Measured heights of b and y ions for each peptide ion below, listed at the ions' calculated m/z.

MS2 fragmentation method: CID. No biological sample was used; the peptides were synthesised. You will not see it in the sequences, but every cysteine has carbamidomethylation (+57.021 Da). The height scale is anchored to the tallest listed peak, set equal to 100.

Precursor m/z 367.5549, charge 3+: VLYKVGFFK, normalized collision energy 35
> 147.113:1% (y1)
> 213.160:10% (b2)
> 221.128:1% (y3²⁺)
> 249.639:1% (y4²⁺)
> 252.663:1% (b4²⁺)
> 294.181:1% (y2)
> 299.173:1% (y5²⁺)
> 302.197:1% (b5²⁺)
> 330.708:1% (b6²⁺)
> 363.221:1% (y6²⁺)
> 376.223:1% (b3)
> 404.242:1% (b7²⁺)
> 441.250:1% (y3)
> 444.753:100% (y7²⁺)
> 477.776:1% (b8²⁺)
> 498.271:1% (y4)
> 501.295:21% (y8²⁺)
> 504.318:1% (b4)
> 597.340:2% (y5)
> 603.386:1% (b5)
> 660.408:1% (b6)
> 725.434:1% (y6)
> 807.476:1% (b7)

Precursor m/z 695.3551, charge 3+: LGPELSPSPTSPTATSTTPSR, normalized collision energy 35
> 262.151:1% (y2)
> 268.166:3% (b3)
> 281.153:1% (y5²⁺)
> 359.204:23% (y3)
> 375.193:4% (y7²⁺)
> 397.208:13% (b4)
> 410.712:5% (y8²⁺)
> 460.251:35% (y4)
> 461.235:8% (y9²⁺)
> 510.292:100% (b5)
> 553.278:11% (y11²⁺)
> 561.299:45% (y5)
> 597.324:66% (b6)
> 603.802:10% (y12²⁺)
> 648.331:43% (y6)
> 652.328:21% (y13²⁺)
> 695.844:1% (y14²⁺)
> 744.370:64% (y15²⁺)
> 749.379:43% (y7)
> 781.409:33% (b8)
> 787.886:51% (y16²⁺)
> 820.416:14% (y8)
> 844.429:12% (y17²⁺)
> 878.462:8% (b9)
> 908.950:1% (y18²⁺)
> 921.464:6% (y9)
> 957.476:6% (y19²⁺)
> 979.509:16% (b10)
> 1018.516:11% (y10)
> 1066.542:36% (b11)
> 1105.548:4% (y11)
> 1163.594:1% (b12)
> 1206.596:1% (y12)
> 1264.642:4% (b13)
> 1303.649:1% (y13)
> 1335.679:6% (b14)
> 1436.727:1% (b15)
> 1523.759:1% (b16)

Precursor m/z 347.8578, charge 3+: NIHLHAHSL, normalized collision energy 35
> 110.071:1% (H immonium)
> 132.102:1% (y1)
> 178.600:1% (y3²⁺)
> 183.100:3% (b3²⁺)
> 214.119:1% (y4²⁺)
> 219.134:6% (y2)
> 228.134:6% (b2)
> 239.642:1% (b4²⁺)
> 282.648:1% (y5²⁺)
> 308.172:4% (b5²⁺)
> 339.190:6% (y6²⁺)
> 356.193:1% (y3)
> 365.193:2% (b3)
> 407.720:100% (y7²⁺)
> 412.220:5% (b7²⁺)
> 427.230:3% (y4)
> 478.277:1% (b4)
> 564.289:2% (y5)
> 615.336:1% (b5)
> 677.373:1% (y6)
> 686.373:1% (b6)
> 814.432:1% (y7)

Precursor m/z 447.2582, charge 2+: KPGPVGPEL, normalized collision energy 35
> 132.102:11% (y1)
> 226.155:42% (b2)
> 240.152:1% (b5²⁺)
> 261.145:2% (y2)
> 268.663:1% (b6²⁺)
> 283.176:4% (b3)
> 317.190:2% (b7²⁺)
> 358.197:11% (y3)
> 380.229:2% (b4)
> 381.711:44% (b8²⁺)
> 415.219:29% (y4)
> 479.298:39% (b5)
> 514.287:1% (y5)
> 536.319:18% (b6)
> 611.340:3% (y6)
> 633.372:5% (b7)
> 668.361:44% (y7)
> 762.414:100% (b8)
> 765.414:3% (y8)